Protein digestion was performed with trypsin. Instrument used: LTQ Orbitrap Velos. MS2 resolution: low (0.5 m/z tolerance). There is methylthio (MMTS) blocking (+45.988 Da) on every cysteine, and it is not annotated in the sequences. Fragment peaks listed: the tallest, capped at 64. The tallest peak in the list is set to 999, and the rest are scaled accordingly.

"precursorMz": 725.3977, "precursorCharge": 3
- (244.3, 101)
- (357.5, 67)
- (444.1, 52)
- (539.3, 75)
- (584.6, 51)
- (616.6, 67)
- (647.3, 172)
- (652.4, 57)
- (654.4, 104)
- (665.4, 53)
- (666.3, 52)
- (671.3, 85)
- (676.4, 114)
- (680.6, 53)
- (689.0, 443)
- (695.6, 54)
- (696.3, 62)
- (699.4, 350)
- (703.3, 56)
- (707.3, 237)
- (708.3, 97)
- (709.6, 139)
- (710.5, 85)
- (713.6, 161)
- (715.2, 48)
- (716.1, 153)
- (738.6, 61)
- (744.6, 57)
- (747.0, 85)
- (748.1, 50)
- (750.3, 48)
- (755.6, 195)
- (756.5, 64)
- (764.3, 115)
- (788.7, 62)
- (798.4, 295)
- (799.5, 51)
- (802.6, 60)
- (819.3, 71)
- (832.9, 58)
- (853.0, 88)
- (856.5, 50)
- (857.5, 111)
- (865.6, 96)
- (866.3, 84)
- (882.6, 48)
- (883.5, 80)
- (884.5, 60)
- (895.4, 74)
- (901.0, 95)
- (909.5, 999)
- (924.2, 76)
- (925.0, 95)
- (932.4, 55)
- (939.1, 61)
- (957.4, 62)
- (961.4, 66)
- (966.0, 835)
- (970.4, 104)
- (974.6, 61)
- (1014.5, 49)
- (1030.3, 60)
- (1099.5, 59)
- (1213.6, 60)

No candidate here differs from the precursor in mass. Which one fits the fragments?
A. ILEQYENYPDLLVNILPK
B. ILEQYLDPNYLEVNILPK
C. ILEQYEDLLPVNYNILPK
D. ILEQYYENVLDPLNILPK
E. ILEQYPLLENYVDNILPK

(E)
In terms of matched b and y ions, the counts are 8 for A, 7 for B, 8 for C, 8 for D and 15 for E.

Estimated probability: 99%
Fragment matches: 244.3 y2, 699.4 y6, 798.4 y7, 961.4 y8, 716.1 y12^2, 764.3 y13^2, 974.6 y16^2, 647.3 b5, 857.5 b7, 1099.5 b9, 1213.6 b10, 689.0 b11^2, 738.6 b12^2, 853.0 b14^2, 909.5 b15^2, 966.0 b16^2, 1014.5 b17^2, 755.6 y13-H2O^2, 799.5 y7+i